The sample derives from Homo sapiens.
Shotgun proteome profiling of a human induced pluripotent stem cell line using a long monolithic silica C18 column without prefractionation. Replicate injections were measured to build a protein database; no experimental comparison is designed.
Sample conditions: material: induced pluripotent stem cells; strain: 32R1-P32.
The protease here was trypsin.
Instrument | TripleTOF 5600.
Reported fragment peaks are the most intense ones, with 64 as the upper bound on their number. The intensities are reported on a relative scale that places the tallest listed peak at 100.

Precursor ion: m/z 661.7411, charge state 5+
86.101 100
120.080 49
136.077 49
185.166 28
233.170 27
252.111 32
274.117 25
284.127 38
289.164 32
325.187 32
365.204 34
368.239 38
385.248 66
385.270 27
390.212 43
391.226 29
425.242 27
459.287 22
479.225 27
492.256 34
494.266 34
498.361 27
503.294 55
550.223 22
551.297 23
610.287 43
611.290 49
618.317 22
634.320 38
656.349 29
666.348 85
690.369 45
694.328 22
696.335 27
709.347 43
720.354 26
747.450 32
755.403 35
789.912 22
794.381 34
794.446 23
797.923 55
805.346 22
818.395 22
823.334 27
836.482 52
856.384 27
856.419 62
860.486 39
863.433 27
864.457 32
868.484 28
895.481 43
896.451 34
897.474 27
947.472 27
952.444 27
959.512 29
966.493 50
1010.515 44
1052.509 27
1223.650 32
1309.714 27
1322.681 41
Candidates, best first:
1. VLLSIC(cam)SLLTDC(cam)NPADPLVGSIATQYLTNR (fairly confident, 90%)
Modifications: carbamidomethylation on C6 and carbamidomethylation on C12; Calculated monoisotopic mass: 3303.6843 Da; Error: -4.6 ppm; Backbone bonds with an ion: 8 of 29; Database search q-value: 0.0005; Neutral mass: 3303.669 Da
Fragment assignments:
imm. Y	136.08
a2+	185.17
int(PAD)	284.13
y2+	289.16
y3+	390.21
int(DPLV)	425.24
int(PADPL)	494.27
y4+	503.29
y5+	666.35
b7-H2O+	755.40
b8-H2O+	868.48
y7+	895.48
y8+	966.49
y11+	1223.65
y12+	1322.68